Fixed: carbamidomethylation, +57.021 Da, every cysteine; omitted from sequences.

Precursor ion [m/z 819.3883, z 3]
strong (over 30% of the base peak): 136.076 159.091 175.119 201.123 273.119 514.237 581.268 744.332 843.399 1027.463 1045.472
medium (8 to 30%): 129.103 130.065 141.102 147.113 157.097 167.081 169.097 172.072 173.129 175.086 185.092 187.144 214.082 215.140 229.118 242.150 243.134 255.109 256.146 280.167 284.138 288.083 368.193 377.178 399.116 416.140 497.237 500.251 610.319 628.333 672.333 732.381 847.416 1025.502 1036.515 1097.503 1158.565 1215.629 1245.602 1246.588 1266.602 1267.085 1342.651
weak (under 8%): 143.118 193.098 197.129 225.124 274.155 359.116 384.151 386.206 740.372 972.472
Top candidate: GNTIEIQGDDAPSLW[+15.9949]VYGFSDR - strong, 90%
Formula: C108H158N28O38
Calculated monoisotopic mass: 2455.1292 Da
Error: +5.6 ppm
Bonds covered: 13 of 21
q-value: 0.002
Protein's organism: Homo sapiens
Precursor neutral mass: 2455.143 Da
Residues whose order the peaks leave open: G1-N2, E5-I6, Q7-A11, G18-F19, S20-D21
Fragment ions: y6 (744.33), y5 (581.27), y1 (175.12), imm Y (136.08), y8 (1045.47), y7 (843.40), imm W (159.09), y8-H2O 2+ (514.24), y8-H2O (1027.46), SL internal (201.12), b3 (273.12), b3-H2O (255.11), SL-CO internal (173.13), y11 (1342.65), PS internal (185.09), y10 (1245.60), TI internal (215.14), PSLW[+15.9949] internal (500.25), b5-H2O (497.24), PS-H2O internal (167.08), TI-CO internal (187.14), IE internal (243.13), b4-H2O (368.19), y9 (1158.57), AP internal (169.10), PS-CO internal (157.10), b6-H2O (610.32), IQ internal (242.15), AP-CO internal (141.10), b2 (172.07), QGDD internal (416.14), y3 (377.18), GDD internal (288.08), b6 (628.33), b4 (386.21), IE-H2O internal (225.12), TI-H2O internal (197.13)

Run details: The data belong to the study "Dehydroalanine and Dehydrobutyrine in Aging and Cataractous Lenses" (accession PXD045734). The sample analysed here came from Homo sapiens. Conditions of this sample: material: lens fiber cells; extract: urea-soluble fraction; lens region: inner nucleus. Digestion of the proteins employed trypsin. Fragmentation was carried out by HCD, with Q Exactive as the instrument.